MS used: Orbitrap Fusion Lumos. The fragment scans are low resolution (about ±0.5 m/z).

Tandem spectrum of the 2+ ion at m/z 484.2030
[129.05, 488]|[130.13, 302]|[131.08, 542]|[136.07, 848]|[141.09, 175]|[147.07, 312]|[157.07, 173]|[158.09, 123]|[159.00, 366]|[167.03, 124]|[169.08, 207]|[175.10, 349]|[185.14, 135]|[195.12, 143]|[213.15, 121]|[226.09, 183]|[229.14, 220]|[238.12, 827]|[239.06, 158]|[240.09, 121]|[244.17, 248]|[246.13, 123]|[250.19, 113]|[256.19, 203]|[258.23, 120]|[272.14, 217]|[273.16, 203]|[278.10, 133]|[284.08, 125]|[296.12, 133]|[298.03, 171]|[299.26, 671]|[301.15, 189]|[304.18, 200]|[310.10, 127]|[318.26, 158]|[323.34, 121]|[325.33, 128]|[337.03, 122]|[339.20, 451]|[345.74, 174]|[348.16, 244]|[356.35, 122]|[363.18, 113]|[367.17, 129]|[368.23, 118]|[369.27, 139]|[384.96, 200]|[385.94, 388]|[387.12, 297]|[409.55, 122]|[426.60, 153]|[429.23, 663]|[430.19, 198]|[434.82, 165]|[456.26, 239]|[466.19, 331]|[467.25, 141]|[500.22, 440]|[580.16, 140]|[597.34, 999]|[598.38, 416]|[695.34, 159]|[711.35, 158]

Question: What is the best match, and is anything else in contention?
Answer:
- SANPAGAGS(ph)R (prob. 0.99)

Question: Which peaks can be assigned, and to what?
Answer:
131.08: a2
141.09: b2-H2O
157.07: y1-H2O
159.00: b2
175.10: y1
244.17: y2-H3PO4
256.19: b3-NH3
301.15: y3-H3PO4
429.23: y5-H3PO4
430.19: y5-H3PO4 13C
500.22: y6-H3PO4
597.34: y7-H3PO4
695.34: y7 or b9-H3PO4
711.35: y8-H3PO4

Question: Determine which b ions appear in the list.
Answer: b2.